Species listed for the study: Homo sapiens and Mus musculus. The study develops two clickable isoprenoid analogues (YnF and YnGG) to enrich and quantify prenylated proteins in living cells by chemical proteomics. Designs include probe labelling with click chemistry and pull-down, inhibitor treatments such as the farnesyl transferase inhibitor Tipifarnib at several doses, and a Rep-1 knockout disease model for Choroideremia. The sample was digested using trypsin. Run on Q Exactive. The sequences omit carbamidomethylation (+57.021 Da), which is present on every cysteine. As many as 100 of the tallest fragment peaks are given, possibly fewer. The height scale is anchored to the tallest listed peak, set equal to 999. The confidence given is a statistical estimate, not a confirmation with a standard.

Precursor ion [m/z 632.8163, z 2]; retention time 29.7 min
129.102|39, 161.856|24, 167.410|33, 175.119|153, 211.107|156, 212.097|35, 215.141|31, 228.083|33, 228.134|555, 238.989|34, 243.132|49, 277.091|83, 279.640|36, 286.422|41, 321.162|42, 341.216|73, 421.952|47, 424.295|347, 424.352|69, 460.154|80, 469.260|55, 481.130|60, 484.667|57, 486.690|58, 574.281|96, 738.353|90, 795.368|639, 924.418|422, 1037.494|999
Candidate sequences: {"VQLEGGGGAGTYR": 0.90}
Modifications: none | Chemical formula: C53H85N17O19 | Precursor mass error: -2.1 ppm | Bonds covered: 5 of 12 | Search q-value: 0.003 | From protein: EH domain-binding protein 1-like protein 1 (EHBP1L1, Q8N3D4) | Observed mass: 1263.618 Da | Residues whose order the peaks leave open: V1-Q2, G6-Y12
Fragment annotation:
175.119 y1
211.107 b2-17
215.141 int. LE-28
228.134 b2
243.132 int. LE
341.216 b3
574.281 y12-18^2+
738.353 y8
795.368 y9
924.418 y10
1037.494 y11